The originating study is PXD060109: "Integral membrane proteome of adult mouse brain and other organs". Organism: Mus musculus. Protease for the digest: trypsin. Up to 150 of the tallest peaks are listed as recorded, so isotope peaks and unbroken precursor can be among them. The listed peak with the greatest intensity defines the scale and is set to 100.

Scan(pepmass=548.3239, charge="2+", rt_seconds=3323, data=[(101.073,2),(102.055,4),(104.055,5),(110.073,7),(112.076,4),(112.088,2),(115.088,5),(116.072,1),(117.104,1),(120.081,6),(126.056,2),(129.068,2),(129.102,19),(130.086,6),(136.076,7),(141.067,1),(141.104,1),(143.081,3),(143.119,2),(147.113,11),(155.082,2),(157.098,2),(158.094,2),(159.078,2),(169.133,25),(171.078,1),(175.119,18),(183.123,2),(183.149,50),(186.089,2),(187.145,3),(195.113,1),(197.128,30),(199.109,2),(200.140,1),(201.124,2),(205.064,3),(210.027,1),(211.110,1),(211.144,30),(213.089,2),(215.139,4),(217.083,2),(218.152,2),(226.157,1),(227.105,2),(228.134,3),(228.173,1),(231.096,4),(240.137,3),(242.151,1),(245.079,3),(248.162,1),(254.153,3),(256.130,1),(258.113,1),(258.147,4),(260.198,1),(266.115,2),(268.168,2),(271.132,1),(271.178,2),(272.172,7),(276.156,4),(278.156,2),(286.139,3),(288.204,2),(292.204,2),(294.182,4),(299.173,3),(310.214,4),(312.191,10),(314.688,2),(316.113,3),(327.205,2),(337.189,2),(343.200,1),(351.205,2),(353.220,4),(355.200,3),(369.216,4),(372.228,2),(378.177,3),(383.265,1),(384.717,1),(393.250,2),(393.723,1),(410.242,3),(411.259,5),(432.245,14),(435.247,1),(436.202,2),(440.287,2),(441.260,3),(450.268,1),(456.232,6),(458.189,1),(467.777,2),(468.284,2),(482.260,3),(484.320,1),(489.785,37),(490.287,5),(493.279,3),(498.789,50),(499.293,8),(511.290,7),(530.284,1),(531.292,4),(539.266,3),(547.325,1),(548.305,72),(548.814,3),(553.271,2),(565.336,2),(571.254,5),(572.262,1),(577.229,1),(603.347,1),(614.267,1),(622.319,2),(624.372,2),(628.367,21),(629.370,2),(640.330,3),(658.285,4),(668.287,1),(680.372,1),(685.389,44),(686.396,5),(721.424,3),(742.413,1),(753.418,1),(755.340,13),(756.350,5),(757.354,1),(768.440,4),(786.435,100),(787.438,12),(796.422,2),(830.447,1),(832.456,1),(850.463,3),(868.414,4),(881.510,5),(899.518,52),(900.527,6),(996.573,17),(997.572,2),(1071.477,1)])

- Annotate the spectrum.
  147.113 (y1), 276.156 (y2), 432.245 (y3), 628.367 (y5), 314.688 (y5++), 685.389 (y6), 343.200 (y6++), 786.435 (y7), 393.723 (y7++), 899.518 (y8), 450.268 (y8++), 996.573 (y9), 498.789 (y9++), 197.128 (b2), 310.214 (b3), 411.259 (b4), 468.284 (b5), 565.336 (b6), 129.102 (y1-H2O), 130.086 (y1-NH3), 258.147 (y2-H2O), 384.717 (y7-H2O++), 881.510 (y8-H2O), 441.260 (y8-H2O++), 489.785 (y9-H2O++), 292.204 (b3-H2O), 393.250 (b4-H2O), 169.133 (a2), 383.265 (a4), 440.287 (a5), 141.067 (int(TG-H2O)), 155.082 (int(GP)), 159.078 (int(TG)), 183.149 (int(PL-CO)), 187.145 (int(LT-CO)), 211.144 (int(PL)), 215.139 (int(LT)), 256.130 (int(TGP)), 286.139 (int(K(+27.99)E)), 294.182 (int(PLT-H2O)), 312.191 (int(PLT)), 353.220 (int(PVK(+27.99))), 355.200 (int(TGPV)), 369.216 (int(PLTG)), 410.242 (int(GPVK(+27.99))), 482.260 (int(PVK(+27.99)E)), 102.055 (imm. E), 490.287 (y9-H2O++ iso1), 499.293 (y9++ iso1), 629.370 (y5 iso1), 686.396 (y6 iso1), 787.438 (y7 iso1), 900.527 (y8 iso1), 997.572 (y9 iso1)

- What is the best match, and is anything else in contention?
  VPLTGPVK(+27.99)EK
Assignment confidence: high